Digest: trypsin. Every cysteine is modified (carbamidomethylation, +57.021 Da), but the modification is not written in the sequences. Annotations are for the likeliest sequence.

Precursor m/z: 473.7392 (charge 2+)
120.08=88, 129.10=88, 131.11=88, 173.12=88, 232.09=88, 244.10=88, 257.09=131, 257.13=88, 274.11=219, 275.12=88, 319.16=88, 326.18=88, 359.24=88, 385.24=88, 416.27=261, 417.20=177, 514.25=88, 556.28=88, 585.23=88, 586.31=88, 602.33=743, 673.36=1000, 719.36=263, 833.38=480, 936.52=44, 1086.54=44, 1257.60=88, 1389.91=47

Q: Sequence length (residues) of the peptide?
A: A total of 9 residues.

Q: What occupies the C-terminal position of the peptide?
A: Arginine (R)

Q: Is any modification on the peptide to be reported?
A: No modification to report.

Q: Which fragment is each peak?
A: 673.36 (y7+); 602.33 (y6+); 833.38 (y8+); 416.27 (y4+); 274.11 (b2+); 417.20 (y8++); 244.10 (GEG internal); 359.24 (y3+)

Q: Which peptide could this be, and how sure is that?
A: ICAGEGLAR, high

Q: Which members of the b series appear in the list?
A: b2.

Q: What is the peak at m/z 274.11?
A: The signal at m/z 274.11 corresponds to b2+, namely the first 2 residues (IC), charge 1+.